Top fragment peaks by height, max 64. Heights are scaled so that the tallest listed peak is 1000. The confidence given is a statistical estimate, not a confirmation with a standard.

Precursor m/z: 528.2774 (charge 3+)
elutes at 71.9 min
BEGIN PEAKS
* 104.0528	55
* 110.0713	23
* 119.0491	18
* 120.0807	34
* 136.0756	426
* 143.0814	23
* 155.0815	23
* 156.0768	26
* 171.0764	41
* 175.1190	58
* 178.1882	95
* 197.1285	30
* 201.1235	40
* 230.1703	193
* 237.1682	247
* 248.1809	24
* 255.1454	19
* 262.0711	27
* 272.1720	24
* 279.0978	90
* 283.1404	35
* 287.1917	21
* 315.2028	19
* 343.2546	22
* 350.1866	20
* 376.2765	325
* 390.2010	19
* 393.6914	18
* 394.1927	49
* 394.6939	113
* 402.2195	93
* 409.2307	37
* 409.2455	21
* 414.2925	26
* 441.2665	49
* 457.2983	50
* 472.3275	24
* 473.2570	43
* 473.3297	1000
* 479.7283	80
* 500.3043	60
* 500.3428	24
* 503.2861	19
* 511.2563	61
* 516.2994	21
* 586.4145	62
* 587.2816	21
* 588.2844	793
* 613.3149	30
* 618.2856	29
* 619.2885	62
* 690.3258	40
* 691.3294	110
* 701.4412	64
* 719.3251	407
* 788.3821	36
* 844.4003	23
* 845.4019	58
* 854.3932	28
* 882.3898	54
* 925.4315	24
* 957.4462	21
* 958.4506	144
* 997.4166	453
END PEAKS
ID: [+229.1629]-GDADMYDLPK[+229.1629] [0.99]
Chemical formula: C64[13C]8H113N13[15N]2O22S
Monoisotopic mass: 1581.8114 Da
Error: -0.7 ppm
Cleavages seen: 9 of 9
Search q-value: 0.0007
Protein's organism: Homo sapiens
Peaks accounted for:
imm(M)	104.0528
imm(Y)	136.0756
cleaved tag	230.1703
y2(2+)	237.1682
int. YD	279.0978
b1	287.1917
y1	376.2765
b2	402.2195
b3	473.2570
y2	473.3297
y3	586.4145
b4	588.2844
a5	691.3294
y4	701.4412
b5	719.3251
a6	854.3932
b6	882.3898
b7	997.4166

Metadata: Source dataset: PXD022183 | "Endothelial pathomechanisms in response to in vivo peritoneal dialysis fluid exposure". The analysed material came from Homo sapiens. The study examines how exposure to conventional glucose-based peritoneal dialysis fluid changes the proteome of peritoneal vascular endothelium. Omental arterioles were micro-dissected from biopsies of children on peritoneal dialysis and of age-matched controls with normal renal function, then compared by TMT multiplexed proteomics; a parallel in vitro endothelial cell model tested dialysis fluid with and without alanyl-glutamine. The protease used was trypsin. Instrument and fragmentation method: Q Exactive, HCD.